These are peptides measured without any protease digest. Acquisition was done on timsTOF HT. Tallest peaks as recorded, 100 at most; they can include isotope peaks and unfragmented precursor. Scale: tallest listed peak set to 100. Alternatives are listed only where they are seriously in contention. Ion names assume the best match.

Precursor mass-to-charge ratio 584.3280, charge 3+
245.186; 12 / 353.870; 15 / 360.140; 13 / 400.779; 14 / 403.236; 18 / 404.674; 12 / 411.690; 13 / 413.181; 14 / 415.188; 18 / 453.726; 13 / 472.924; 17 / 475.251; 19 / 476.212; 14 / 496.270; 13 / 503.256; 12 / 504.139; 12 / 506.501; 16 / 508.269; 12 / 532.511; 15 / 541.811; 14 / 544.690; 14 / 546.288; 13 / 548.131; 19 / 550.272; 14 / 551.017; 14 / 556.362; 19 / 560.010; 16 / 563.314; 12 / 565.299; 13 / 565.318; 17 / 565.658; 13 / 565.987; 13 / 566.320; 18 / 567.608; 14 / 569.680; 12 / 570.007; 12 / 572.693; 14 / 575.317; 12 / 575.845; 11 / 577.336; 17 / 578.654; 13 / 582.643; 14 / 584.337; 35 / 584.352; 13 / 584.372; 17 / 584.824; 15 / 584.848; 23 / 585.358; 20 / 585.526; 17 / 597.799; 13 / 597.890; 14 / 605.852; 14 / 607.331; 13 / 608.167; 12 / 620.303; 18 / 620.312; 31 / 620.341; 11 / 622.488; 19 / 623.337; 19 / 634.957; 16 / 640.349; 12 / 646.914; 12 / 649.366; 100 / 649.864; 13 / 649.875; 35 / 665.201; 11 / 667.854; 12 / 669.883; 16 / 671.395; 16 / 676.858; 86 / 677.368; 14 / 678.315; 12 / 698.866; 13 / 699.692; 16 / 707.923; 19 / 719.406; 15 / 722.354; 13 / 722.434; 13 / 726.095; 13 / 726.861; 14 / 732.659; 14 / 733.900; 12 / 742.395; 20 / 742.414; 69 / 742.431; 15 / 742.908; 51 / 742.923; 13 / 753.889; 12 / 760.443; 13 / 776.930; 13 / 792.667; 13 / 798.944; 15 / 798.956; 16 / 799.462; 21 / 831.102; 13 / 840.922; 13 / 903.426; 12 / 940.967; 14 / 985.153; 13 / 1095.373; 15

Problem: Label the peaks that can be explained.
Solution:
- 245.186: y2 +IL
- 400.779: y6^2
- 577.336: y9^2 +SHE
- 605.852: y10^2 +G
- 649.366: y11^2 +S
- 742.414: y12^2 +W
- 798.944: y13^2 +L
- 565.318: y14^3 +P
- 476.212: b9^2
- 753.889: b13^2
- 640.349: y11-H2O^2
- 733.900: y12-NH3^2
- 578.654: parent-NH3^3
- 565.658: y14^3 isotope
- 649.864: y11^2 isotope
- 742.923: y12^2 isotope

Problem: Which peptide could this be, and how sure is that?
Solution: GPLWSGSHEWKKLIL
Match probability: 99%